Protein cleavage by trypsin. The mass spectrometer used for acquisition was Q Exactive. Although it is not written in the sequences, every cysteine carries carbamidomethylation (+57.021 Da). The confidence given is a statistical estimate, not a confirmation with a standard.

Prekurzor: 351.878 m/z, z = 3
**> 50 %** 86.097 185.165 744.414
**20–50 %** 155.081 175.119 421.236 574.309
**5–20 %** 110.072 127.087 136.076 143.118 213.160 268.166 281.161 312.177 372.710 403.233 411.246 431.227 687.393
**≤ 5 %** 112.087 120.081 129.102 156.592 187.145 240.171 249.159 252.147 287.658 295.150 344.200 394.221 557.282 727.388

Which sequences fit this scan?
IVPGLYVHR
How sure: 0.99
Close rivals: nothing close

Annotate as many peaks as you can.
{"86.097": "immonium L/I", "110.072": "immonium H", "112.087": "immonium R-NH3", "127.087": "internal-PG-CO", "136.076": "immonium Y", "155.081": "internal-PG", "156.592": "y2²⁺", "175.119": "y1", "185.165": "a2", "213.160": "b2", "268.166": "internal-PGL", "281.161": "y7³⁺", "287.658": "y4²⁺", "295.150": "y2-NH3", "312.177": "y2", "344.200": "y5²⁺", "372.710": "y6²⁺", "394.221": "y3-NH3", "411.246": "y3", "421.236": "y7²⁺", "431.227": "internal-PGLY", "557.282": "y4-NH3", "574.309": "y4", "687.393": "y5", "727.388": "y6-NH3", "744.414": "y6"}